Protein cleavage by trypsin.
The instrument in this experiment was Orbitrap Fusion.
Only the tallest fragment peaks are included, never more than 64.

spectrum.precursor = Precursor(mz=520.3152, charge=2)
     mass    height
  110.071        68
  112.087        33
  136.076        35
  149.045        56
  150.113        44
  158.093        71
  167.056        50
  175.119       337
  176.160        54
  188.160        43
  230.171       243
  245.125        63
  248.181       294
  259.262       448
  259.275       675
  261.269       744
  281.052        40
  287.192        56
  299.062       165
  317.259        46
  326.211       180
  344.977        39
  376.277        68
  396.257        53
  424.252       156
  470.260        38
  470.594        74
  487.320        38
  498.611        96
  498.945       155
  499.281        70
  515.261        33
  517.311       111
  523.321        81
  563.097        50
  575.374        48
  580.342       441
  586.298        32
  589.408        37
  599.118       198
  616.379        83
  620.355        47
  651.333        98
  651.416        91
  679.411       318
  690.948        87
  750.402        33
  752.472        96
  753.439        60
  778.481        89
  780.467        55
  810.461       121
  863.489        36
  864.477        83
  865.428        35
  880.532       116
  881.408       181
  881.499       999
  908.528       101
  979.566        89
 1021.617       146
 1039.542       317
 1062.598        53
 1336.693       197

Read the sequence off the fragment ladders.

For precursor m/z 520.3152 and charge 2+: neutral mass 1038.616 Da.

The y ions, taken from the C-terminus, build up from water plus a proton (19.018):
y1 175.119: +156.101 = R
y ion 517.311: +342.192 = a mass that would fit R + W
y ion 616.379: +99.068 = V
y ion 753.439: +137.060 = H
Interval from the last y ion to the full peptide (MH+): 286.18 = G with the terminal +229.16

For the b series, read from the N-terminus and start from a proton (1.007):
b1 287.192: +286.185 = G with the terminal +229.16
b2 424.252: +137.060 = H
b3 523.321: +99.069 = V
b4 580.342: +57.021 = G
b5 679.411: +99.069 = V
b6 778.481: +99.070 = V
Subtracting water and the last b ion from MH+: 243.13 = a mass that would fit R + S

Between the cleavages of b 778.481 and y 175.119, by the precursor mass: 87.03 = S

Sequence matched: [+229.1629]-GHVGVVSR (theoretical mass 1038.614 Da).

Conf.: 0.99
Fragment matches: H immonium 110.07 | R-NH3 immonium 112.09 | y1-NH3 158.09 | y1 175.12 | cleaved tag 230.17 | y2-NH3 245.13 | b1 287.19 | a2 396.26 | b2 424.25 | y5 517.31 | b3 523.32 | b4 580.34 | y6 616.38 | a5 651.42 | b5 679.41 | y7 753.44 | b6 778.48